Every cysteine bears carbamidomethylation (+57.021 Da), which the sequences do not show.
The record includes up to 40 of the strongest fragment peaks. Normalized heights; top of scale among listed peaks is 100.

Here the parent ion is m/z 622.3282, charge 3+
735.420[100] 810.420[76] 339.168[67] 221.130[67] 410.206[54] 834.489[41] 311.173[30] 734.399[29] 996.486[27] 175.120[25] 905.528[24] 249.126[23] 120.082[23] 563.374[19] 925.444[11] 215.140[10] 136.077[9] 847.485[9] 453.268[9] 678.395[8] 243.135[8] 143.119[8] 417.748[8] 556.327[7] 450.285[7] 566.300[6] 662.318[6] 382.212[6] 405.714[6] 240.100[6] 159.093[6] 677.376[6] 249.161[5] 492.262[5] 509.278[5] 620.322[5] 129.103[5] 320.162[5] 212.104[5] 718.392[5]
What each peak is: 175.12 y1; 677.38 y5; 734.40 y6; 847.49 y7; 662.32 b5; 249.16 a2; 120.08 imm F; 136.08 imm Y
What it could be: {"LYEQQVEQLGNFQLR": "90%"}
PTMs: none
Chemical formula: C83H129N23O26
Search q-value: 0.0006
Observed mass: 1863.963 Da
Stretches of unproven order: L1-Q5, V6-Q8, N11-L14

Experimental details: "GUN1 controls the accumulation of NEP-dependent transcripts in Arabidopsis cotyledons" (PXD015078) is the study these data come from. The sample originates from Arabidopsis thaliana. Sample details: strain: Col-0; genotype: wild type; material: seedlings (cotyledons); treatment: lincomycin; time: 6 days after sowing; extract: soluble protein fraction. Proteolytic enzyme: trypsin. MS instrument: Q Exactive.